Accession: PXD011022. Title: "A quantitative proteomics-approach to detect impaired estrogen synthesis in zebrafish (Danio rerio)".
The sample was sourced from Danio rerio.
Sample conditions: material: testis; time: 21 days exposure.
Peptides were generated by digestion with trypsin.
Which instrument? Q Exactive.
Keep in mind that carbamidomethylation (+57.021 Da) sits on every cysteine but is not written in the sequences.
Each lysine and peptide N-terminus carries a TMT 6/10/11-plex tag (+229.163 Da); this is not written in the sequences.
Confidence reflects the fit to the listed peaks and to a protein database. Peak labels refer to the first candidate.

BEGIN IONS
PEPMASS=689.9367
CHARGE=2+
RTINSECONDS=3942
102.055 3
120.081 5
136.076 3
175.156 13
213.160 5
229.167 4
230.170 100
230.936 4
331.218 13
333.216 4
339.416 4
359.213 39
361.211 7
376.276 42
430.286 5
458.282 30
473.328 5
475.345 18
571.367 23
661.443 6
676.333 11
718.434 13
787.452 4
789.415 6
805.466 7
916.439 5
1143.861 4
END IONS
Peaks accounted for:
* 376.276 = y1 +K
* 475.345 = y2 +V
* 661.443 = y4 +SV
* 359.213 = b1 +E
* 458.282 = b2 +V
* 571.367 = b3 +L
* 718.434 = b4 +F
* 805.466 = b5 +S
* 787.452 = b5-18
* 331.218 = a1
* 430.286 = a2
* 213.160 = int VL
* 102.055 = imm E
* 120.081 = imm F
* 230.170 = intact tag
Candidate sequences:
1) EVLFSVVK, 0.99
Explained intensity: 81%; Bonds covered: 7 of 7; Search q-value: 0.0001; Organism: Danio rerio; Observed mass: 1377.859 Da